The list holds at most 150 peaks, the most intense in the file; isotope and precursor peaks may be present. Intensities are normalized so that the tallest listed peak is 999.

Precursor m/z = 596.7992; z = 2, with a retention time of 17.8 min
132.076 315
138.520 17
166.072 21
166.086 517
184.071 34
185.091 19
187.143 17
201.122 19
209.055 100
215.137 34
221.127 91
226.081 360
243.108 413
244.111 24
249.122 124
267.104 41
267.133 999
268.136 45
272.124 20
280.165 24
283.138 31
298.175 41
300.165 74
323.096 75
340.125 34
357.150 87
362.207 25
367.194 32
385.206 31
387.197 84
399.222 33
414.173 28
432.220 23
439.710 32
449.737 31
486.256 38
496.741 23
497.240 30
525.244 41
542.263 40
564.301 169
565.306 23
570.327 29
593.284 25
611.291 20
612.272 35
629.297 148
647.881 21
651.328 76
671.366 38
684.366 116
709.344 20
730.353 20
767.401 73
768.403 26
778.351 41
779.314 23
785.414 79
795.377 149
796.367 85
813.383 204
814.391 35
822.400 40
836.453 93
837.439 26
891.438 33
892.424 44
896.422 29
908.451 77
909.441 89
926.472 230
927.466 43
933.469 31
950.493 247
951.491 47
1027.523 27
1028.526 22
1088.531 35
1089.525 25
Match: NQNGKSPSITF [confident]
Elemental formula: C51H81N15O18
Calculated monoisotopic mass: 1191.5884 Da
Mass error: -3.8 ppm
Share of listed intensity explained: 73%
Cleavages seen: 8 of 10
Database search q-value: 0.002
From protein: ADAMTS-like protein 2 (Adamtsl2, Q7TSK7)
Location: 316-326
Protein's organism: Mus musculus
Measured neutral mass: 1191.584 Da
Residues whose order the peaks leave open: N1-Q2, P7-S8
Assignments: {"166.086": "y_1", "267.133": "y_2", "564.301": "y_5", "651.328": "y_6", "836.453": "y_8", "950.493": "y_9", "243.108": "b_2", "357.150": "b_3", "414.173": "b_4", "542.263": "b_5", "629.297": "b_6", "813.383": "b_8", "926.472": "b_9", "1027.523": "b_10", "249.122": "y_2-H2O", "362.207": "y_3-H2O", "933.469": "y_9-NH3", "226.081": "b_2-NH3", "340.125": "b_3-NH3", "525.244": "b_5-NH3", "611.291": "b_6-H2O", "612.272": "b_6-NH3", "795.377": "b_8-H2O", "908.451": "b_9-H2O", "909.441": "b_9-NH3", "185.091": "internal-SP", "187.143": "internal-IT-CO", "201.122": "internal-SI", "215.137": "internal-IT", "272.124": "internal-SPS", "280.165": "internal-PSI-H2O", "298.175": "internal-PSI", "300.165": "internal-NGK", "385.206": "internal-SPSI", "387.197": "internal-NGKS", "399.222": "internal-PSIT", "244.111": "b_2 isotope", "268.136": "y_2 isotope", "565.306": "y_5 isotope", "814.391": "b_8 isotope", "951.491": "y_9 isotope", "1028.526": "b_10 isotope"}

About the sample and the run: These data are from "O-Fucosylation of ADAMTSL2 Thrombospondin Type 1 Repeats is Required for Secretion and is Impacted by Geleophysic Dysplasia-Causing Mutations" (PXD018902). The sample material stems from Mus musculus. Digestion was done with chymotrypsin. Mass spectrometer Q Exactive, fragmentation HCD.